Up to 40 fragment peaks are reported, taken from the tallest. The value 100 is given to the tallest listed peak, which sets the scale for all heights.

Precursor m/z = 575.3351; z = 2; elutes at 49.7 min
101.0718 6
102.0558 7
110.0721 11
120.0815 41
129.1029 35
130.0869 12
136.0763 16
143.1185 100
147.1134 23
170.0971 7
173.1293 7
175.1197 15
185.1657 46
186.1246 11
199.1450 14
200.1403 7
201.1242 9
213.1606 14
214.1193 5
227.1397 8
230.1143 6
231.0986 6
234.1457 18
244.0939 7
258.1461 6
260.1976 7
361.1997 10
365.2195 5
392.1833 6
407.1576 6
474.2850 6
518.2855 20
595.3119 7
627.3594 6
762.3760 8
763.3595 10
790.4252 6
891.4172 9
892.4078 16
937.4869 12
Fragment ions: 147.1134 y1 | 260.1976 y2 | 129.1029 y1-H2O | 130.0869 y1-NH3 | 143.1185 a1 | 392.1833 int(YDL) | 407.1576 int(QYD) | 101.0718 immonium Q | 136.0763 immonium Y
Hits:
  (cam)-LTQYDLVIK (outside chance)
  DIYKVGDVLK (outside chance)
The fragments do not clearly separate these candidates.
Measured neutral mass: 1148.656 Da

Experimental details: Sample origin: Equus caballus. Sample details: material: synovial fluid; extract: ProteoMiner depleted. enzyme=trypsin. The experiment used Q Exactive as its mass spectrometer.